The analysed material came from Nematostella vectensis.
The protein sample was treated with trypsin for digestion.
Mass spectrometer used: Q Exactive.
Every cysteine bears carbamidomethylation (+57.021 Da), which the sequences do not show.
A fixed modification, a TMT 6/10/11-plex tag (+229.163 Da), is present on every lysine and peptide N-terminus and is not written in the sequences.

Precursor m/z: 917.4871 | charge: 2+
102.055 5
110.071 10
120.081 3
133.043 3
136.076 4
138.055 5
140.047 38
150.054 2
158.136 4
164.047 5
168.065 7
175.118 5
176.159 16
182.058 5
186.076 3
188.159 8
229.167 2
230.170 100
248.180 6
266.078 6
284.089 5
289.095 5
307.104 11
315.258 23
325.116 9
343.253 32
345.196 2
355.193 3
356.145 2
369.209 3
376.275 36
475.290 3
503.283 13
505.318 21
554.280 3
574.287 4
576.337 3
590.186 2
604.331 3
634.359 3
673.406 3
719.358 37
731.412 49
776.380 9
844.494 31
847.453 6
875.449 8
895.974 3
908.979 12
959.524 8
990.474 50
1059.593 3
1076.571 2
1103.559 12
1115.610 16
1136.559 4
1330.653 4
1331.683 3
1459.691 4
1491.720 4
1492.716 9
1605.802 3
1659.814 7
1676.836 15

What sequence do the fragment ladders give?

Precursor m/z = 917.4871, charge = 2+, neutral mass = 1832.960 Da.

From a start of water plus a proton (19.018), the y ions read from the C-terminal end:
y1 376.275: +357.257 = K(+229.16)
y2 505.318: +129.043 = E
y3 634.359: +129.041 = E
y4 731.412: +97.053 = P
y5 844.494: +113.082 = L/I
y6 959.524: +115.030 = D
y 1115.610: +156.086 = a mass that would fit R, or G + V
y 1331.683: +216.073 = a mass that would fit D + T, or E + S
y 1491.720: +160.037 = C(+57.02)
Mass difference, last y ion to MH+: 342.25 = L/I with the terminal +229.16

The b ions, taken from the N-terminus, build up from a proton (1.007):
b1 343.253: +342.246 = L/I with the terminal +229.16
b2 503.283: +160.030 = C(+57.02)
b3 604.331: +101.048 = T
b4 719.358: +115.027 = D
b5 776.380: +57.022 = G
b6 875.449: +99.069 = V
b7 990.474: +115.025 = D
b8 1103.559: +113.085 = L/I

Record: peptide ICTDGVDLPEEK, matched; mass 1832.960 Da, calculated. The ladders do not distinguish L from I.

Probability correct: 0.99
Annotation: 102.055 immonium E; 133.043 immonium C(cam); 230.170 whole tag; 315.258 a1; 343.253 b1; 356.145 int. PEE; 376.275 y1; 475.290 a2; 503.283 b2; 505.318 y2; 576.337 a3; 604.331 b3; 634.359 y3; 719.358 b4; 731.412 y4; 776.380 b5; 844.494 y5; 847.453 a6; 875.449 b6; 908.979 parent-NH3++; 959.524 y6; 990.474 b7; 1103.559 b8; 1115.610 y8; 1331.683 y10; 1491.720 y11